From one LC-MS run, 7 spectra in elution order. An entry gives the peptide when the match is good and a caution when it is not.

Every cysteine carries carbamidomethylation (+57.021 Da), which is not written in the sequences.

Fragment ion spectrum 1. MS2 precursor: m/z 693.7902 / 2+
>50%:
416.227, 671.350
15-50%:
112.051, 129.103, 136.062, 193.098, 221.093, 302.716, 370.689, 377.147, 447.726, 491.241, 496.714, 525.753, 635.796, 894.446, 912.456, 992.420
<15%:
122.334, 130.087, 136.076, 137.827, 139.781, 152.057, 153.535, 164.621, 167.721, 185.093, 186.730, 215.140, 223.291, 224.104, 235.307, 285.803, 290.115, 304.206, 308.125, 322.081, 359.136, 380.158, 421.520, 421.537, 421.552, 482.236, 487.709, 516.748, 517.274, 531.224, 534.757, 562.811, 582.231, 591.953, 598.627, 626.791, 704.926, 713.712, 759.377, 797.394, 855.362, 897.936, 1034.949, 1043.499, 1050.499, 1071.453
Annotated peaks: y4 = 416.227, y5 +T = 517.274, y7 +PG = 671.350, y10 +PGS[Phospho] = 992.420, y10^2+ = 496.714, b2 +GY = 221.093, b3 +S = 308.125, y8-H3PO4^2+ = 370.689, y9-H3PO4 = 797.394, y10-H3PO4 = 894.446, y10-H3PO4^2+ = 447.726, y10-H2O^2+ = 487.709, y11-H3PO4^2+ = 491.241, y12-H3PO4^2+ = 534.757, b3-H2O = 290.115, b4-H2O = 377.147, b6-H2O = 531.224, a2 = 193.098, int SP = 185.093, int PGS[Phospho] = 322.081, imm(Y) = 136.076
Ranked matches:
1. GYSSPGS[Phospho]PGTPGSR (99%)
Elemental formula: C54H84N17O24P; Bonds covered: 6 of 13; Order not shown by the fragments: G1-Y2, P5-S7, P8-G9, P11-R14

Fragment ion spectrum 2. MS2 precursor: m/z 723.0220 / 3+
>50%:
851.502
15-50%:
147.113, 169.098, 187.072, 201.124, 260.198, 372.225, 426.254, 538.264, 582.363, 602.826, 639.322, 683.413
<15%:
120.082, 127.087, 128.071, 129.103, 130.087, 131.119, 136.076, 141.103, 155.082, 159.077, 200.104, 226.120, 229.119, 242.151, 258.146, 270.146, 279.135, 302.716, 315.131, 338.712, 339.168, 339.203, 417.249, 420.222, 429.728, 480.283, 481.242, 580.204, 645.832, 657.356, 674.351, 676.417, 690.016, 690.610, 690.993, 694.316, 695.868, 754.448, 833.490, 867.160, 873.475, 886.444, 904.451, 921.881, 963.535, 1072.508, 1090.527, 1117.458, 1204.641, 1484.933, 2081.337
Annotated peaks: y1 +K = 147.113, y3 +PQ = 372.225, y5 +PL = 582.363, y6 +T = 683.413, y7 +A = 754.448, y8 +P = 851.502, y8^2+ = 426.254, b2 +GP = 155.082, b4 +PS = 339.168, b6 +AQ = 538.264, b11 = 1117.458, y1-H2O = 129.103, y1-NH3 = 130.087, y2-NH3 = 258.146, y8-H2O = 833.490, y8-H2O^2+ = 417.249, b8-H3PO4 = 694.316, b10-H3PO4 = 904.451, b12-H3PO4 = 1090.527, a2 = 127.087, int PA-CO = 141.103, int SA = 159.077, int PA = 169.098, int DA = 187.072, int AQ = 200.104, int ID-CO = 201.124, int QP = 226.120, int ID = 229.119, int PAT = 270.146, int DAQ = 315.131, int LPQ = 339.203, int PATPL = 480.283, int PPSAQ = 481.242
Ranked matches:
1. GPPSAQSS[Phospho]PIDAQPATPLPQK (80%)
2. GPPSAQS[Phospho]SPIDAQPATPLPQK (20%)

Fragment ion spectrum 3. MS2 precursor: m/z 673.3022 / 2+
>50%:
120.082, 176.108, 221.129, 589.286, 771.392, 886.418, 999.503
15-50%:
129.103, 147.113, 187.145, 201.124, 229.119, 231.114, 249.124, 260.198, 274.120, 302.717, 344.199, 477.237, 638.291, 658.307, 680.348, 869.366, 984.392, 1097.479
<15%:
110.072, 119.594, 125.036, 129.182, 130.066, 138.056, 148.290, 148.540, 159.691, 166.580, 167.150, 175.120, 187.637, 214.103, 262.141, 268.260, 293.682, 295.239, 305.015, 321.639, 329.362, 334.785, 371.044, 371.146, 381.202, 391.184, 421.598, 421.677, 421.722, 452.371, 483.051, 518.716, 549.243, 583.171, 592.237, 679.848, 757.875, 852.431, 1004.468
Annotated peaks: y1 +K = 147.113, y2 +D = 262.141, y3 +E = 391.184, y5 +PT = 589.286, y7 +LS[Phospho] = 869.366, y8 +D = 984.392, y9 +L = 1097.479, y9^2+ = 549.243, b2 +FT = 249.124, b4 +LD = 477.237, y1-H2O = 129.103, y6-H3PO4 = 658.307, y7-H3PO4 = 771.392, y8-H3PO4 = 886.418, y9-H3PO4 = 999.503, b2-H2O = 231.114, b3-H2O = 344.199, a2 = 221.129, int LD-CO = 201.124, int LD = 229.119, imm(F) = 120.082
Ranked matches:
1. FTLDLS[Phospho]PTEDK (99%)
Elemental formula: C56H89N12O24P; Bonds covered: 7 of 10; Order not shown by the fragments: F1-T2, L5-S6, P7-T8

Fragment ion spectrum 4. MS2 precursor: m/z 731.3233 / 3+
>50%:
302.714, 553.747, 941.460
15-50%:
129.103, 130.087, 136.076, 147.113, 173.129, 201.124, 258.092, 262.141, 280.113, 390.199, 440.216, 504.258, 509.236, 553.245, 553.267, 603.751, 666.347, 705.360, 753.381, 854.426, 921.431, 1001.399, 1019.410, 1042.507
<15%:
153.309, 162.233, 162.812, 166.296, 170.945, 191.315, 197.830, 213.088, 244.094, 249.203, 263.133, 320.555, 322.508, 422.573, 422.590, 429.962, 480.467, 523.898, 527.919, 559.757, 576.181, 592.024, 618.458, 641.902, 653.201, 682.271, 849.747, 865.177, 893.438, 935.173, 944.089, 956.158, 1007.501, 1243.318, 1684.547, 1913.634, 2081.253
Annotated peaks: y1 +K = 147.113, y2 +D = 262.141, y3 +Q = 390.199, y4 +Y = 553.267, y5 +L = 666.347, y6 +S = 753.381, y7 +T = 854.426, y8 +S = 941.460, y9 +T = 1042.507, b2 +PD = 213.088, b4 +QV = 440.216, b9 = 1019.410, y1-H2O = 129.103, y1-NH3 = 130.087, b5-H3PO4 = 509.236, b7-H3PO4 = 705.360, b9-H3PO4 = 921.431, b9-H2O = 1001.399, imm(Y) = 136.076
Ranked matches:
1. PDQVS[Phospho]PVSEMTSTSLYQDK (98%)
Elemental formula: C89H143N22O38PS; Bonds covered: 12 of 18; Order not shown by the fragments: P1-D2, Q3-V4, S5-E9

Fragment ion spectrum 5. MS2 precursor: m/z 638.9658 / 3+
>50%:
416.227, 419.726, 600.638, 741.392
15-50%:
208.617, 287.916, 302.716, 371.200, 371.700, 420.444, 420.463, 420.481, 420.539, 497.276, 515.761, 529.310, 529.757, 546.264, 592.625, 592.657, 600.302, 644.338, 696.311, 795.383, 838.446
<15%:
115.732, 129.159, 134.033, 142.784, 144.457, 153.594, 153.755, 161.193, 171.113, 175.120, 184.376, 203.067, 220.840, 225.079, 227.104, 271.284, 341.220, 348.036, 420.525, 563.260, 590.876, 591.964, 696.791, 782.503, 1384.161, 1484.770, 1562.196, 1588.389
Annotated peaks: y1 +R = 175.120, y4 +PGS = 416.227, y4^2+ = 208.617, y5 +I = 529.310, y6 +D = 644.338, y7 +P = 741.392, y7^2+ = 371.200, y8 +P = 838.446, y8^2+ = 419.726, b2 +SD = 203.067, b6 = 696.311, b7 +V = 795.383
Ranked matches:
1. SDLGHWVTT[Phospho]PPDIPGSR (55%)
2. SDLGHWVT[Phospho]TPPDIPGSR (45%)

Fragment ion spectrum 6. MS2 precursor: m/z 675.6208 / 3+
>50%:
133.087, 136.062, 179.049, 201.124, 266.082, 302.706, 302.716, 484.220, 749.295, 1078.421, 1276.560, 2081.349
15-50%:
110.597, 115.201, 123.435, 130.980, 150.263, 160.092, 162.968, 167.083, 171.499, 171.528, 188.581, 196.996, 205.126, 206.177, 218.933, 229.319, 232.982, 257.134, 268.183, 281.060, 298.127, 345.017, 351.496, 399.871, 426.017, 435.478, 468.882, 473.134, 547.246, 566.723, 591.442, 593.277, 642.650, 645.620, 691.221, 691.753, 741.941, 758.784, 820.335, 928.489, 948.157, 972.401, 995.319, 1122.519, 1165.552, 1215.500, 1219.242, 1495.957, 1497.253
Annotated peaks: y1 +C = 179.049, y2 +S = 266.082, b7 = 749.295, b8 +A = 820.335, b10 +EE = 1078.421, b12 +VV = 1276.560
Ranked matches:
1. DRAS[Phospho]PAAAEEVVPEWASC (65%)

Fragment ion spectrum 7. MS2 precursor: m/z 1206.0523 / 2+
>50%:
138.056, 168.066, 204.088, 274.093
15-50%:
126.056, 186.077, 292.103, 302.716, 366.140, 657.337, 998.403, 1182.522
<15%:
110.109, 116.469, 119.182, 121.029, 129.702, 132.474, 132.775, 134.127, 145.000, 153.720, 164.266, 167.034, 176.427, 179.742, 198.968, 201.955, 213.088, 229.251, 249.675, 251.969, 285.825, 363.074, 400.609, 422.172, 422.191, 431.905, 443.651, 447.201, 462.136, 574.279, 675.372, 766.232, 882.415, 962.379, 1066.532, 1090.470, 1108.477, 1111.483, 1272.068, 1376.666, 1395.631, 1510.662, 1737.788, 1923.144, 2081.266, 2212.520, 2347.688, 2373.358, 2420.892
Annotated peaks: y4 = 447.201, y6 +PI = 657.337, y9 +SSS[Phospho] = 998.403, y10 +L = 1111.483, y11 +A = 1182.522, y13 +NV = 1395.631, y14 +D = 1510.662, y16 +NL = 1737.788
Ranked matches:
1. LSWGTENLDNVALSSS[Phospho]PIHSGF (70%)
2. LSWGTENLDNVALSS[Phospho]SPIHSGF (15%)
3. LSWGTENLDNVALS[Phospho]SSPIHSGF (5%)

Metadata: The biological source of the sample is Homo sapiens. Experimental condition: material: brain tissue, perirhinal cortex; clinical group: Alzheimer's disease (Braak stage III-IV); extract: Fe(III)-IMAC phosphopeptide enrichment. Digestion protease: trypsin. How were the spectra acquired? On Q Exactive HF, using HCD.